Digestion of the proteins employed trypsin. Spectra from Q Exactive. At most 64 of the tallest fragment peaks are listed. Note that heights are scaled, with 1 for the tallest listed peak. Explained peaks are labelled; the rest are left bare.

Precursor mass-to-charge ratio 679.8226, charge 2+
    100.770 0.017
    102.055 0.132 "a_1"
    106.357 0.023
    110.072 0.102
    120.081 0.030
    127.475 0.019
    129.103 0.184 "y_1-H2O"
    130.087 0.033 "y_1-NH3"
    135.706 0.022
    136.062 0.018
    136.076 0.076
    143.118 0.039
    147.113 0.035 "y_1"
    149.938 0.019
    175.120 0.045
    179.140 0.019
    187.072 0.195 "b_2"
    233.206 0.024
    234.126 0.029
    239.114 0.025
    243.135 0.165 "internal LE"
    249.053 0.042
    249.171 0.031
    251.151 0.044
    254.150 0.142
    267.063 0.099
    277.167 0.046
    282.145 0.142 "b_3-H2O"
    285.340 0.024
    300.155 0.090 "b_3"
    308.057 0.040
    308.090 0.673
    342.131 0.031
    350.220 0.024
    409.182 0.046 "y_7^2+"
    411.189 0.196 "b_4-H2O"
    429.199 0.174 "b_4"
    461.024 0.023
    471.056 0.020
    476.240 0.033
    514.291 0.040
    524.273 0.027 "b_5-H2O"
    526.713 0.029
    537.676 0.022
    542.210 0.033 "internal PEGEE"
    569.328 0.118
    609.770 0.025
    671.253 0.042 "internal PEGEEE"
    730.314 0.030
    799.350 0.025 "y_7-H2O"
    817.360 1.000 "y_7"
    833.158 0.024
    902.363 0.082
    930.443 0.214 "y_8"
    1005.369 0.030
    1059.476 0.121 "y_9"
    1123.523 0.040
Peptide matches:
1. EGLELPEGEEEK | 0.65
2. EGLELPEDEAEK | 0.20
The evidence is split between these peptides.
Observed mass: 1357.631 Da